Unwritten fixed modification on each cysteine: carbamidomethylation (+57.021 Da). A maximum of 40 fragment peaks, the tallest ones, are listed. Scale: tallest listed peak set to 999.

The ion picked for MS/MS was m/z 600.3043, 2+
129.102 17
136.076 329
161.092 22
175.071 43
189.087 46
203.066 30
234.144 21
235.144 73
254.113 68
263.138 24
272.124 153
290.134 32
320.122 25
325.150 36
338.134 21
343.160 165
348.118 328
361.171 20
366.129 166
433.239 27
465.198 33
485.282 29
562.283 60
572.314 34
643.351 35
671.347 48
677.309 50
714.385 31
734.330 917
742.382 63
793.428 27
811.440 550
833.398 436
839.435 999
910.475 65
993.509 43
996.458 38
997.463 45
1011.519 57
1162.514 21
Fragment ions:
ion	m/z
y4	485.282
y6	671.347
y7	742.382
y8	839.435
y9	910.475
y10	1011.519
b2	189.087
b3	290.134
b4	361.171
y10-H2O	993.509
b3-H2O	272.124
b4-H2O	343.160
a2	161.092
ID: TSTAPAAS[+27.9949]PNVR
Posterior probability: 0.45
Next best: none

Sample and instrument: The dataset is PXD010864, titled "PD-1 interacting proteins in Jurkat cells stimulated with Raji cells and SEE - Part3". Organism of origin: Homo sapiens. Recorded for this sample: strain: Jurkat T cells with Raji B cells; material: cell lysate; extract: Strep-Tactin affinity purification of PD-1 complexes. The digesting enzyme was trypsin. Instrument = Orbitrap Fusion Lumos. Fragments with a clear isotope pattern were recalculated as singly charged ions.